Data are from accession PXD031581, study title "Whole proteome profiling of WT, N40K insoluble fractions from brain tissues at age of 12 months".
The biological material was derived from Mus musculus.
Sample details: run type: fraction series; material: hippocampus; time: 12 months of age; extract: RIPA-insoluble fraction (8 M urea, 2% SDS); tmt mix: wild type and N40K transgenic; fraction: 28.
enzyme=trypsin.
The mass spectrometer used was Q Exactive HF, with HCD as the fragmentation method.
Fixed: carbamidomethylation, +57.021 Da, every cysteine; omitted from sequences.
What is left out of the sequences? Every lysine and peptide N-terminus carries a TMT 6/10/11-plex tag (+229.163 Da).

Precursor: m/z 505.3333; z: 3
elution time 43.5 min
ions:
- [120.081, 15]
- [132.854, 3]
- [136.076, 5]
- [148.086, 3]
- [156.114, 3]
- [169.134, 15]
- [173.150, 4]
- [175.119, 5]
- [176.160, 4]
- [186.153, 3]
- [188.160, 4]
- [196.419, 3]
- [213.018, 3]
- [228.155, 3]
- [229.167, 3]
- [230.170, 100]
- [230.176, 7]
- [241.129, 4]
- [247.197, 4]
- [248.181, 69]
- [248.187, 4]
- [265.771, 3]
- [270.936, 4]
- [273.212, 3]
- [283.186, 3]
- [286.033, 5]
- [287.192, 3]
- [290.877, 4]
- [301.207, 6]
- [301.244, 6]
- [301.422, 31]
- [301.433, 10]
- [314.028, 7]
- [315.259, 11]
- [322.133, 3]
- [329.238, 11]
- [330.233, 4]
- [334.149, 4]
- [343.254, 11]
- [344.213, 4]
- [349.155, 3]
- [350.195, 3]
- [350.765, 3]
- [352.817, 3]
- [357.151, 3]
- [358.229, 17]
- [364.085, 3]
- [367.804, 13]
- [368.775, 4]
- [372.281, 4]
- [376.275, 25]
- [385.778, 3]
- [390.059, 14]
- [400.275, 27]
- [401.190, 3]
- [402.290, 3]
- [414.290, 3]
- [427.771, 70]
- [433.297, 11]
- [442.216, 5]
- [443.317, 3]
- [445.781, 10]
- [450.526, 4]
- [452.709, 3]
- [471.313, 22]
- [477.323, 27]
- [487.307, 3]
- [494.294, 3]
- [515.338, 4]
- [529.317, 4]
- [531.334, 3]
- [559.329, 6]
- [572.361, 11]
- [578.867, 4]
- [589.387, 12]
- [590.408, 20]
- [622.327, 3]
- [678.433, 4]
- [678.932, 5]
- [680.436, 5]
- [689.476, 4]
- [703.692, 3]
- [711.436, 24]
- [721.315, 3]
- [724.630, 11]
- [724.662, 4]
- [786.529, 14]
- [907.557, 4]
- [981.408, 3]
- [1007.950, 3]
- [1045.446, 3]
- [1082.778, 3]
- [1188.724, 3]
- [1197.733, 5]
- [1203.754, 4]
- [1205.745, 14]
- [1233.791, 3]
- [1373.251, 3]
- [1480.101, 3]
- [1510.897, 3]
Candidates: {"GALTRPVLTK": "99%"}
Modified residues: only the fixed ones | Theoretical neutral mass: 1512.9757 Da | Matched intensity: 31% | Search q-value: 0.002 | Protein's organism: Mus musculus | Observed mass: 1512.978 Da
Peak labels: whole tag 230.170 | b1 287.192 | a2 330.233 | b2 358.229 | y1 376.275 | a3 443.317 | b3 471.313 | y2 477.323 | b4 572.361 | y3 590.408 | y4 689.476 | b5-NH3 711.436 | y5 786.529 | b7-NH3 907.557